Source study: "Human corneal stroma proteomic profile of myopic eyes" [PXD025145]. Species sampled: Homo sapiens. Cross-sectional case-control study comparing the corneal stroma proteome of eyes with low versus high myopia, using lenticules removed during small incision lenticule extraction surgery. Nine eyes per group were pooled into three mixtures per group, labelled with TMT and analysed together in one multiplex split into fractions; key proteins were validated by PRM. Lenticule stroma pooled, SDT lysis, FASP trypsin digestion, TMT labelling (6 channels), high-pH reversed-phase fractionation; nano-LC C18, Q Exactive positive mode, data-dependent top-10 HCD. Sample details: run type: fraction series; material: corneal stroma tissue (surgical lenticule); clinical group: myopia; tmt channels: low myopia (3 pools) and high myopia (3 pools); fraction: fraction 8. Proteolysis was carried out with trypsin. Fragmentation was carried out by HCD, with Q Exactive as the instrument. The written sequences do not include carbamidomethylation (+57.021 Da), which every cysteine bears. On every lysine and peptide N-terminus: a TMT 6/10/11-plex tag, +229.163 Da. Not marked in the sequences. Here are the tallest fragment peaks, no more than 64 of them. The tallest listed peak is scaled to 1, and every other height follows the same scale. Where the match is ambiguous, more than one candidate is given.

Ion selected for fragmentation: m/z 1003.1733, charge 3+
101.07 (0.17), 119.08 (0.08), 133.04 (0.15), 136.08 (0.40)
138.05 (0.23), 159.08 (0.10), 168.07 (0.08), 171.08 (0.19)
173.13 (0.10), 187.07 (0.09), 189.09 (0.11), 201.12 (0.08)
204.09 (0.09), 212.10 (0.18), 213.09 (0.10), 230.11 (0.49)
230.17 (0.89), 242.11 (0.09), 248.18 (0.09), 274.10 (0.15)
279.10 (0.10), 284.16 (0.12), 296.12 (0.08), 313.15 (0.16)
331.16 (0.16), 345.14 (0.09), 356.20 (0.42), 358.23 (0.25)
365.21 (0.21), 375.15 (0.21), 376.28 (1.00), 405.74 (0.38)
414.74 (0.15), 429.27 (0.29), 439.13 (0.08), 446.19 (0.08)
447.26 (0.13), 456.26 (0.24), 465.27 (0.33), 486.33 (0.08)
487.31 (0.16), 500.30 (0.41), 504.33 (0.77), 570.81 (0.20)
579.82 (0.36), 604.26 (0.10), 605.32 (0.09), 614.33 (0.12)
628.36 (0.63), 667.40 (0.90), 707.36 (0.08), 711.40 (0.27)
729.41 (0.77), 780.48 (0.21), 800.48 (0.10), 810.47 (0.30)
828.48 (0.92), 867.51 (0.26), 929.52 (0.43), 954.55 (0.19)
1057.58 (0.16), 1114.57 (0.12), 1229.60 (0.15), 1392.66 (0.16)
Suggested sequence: QAAQTVTQTSADAIYDCSSLYQK
Posterior probability: 0.99
Not ruled out: nothing close
PTMs: only the fixed ones
Elemental formula: C123[13C]8H209N31[15N]2O45S
Calculated monoisotopic mass: 3006.5010 Da
Explained intensity: 76%
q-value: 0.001
Protein: Angiopoietin-related protein 7 (ANGPTL7, O43827)
Residues: 115-137
Protein's organism: Homo sapiens
Measured neutral mass: 3006.498 Da
Specificity: one end was not made by the enzyme
Stretches of unproven order: T9-I14
Assigned peaks: 376.28 y1, 504.33 y2, 667.40 y3, 780.48 y4, 867.51 y5, 954.55 y6, 1114.57 y7, 1229.60 y8, 1392.66 y9, 358.23 b1, 429.27 b2, 500.30 b3, 628.36 b4, 729.41 b5, 828.48 b6, 929.52 b7, 1057.58 b8, 486.33 y2-H2O, 487.31 y2-NH3, 711.40 b5-H2O, 810.47 b6-H2O, 800.48 a6, 159.08 internal-SA, 171.08 internal-TS-H2O, 173.13 internal-TV-CO, 187.07 internal-AD, 189.09 internal-TS, 201.12 internal-TV, 212.10 internal-QT-H2O, 230.11 internal-QT, 274.10 internal-SAD, 279.10 internal-YD, 313.15 internal-TQT-H2O, 331.16 internal-TQT, 345.14 internal-SADA, 375.15 internal-TSAD, 439.13 internal-YDC, 101.07 imm Q, 133.04 imm C(cam), 136.08 imm Y, 230.17 whole tag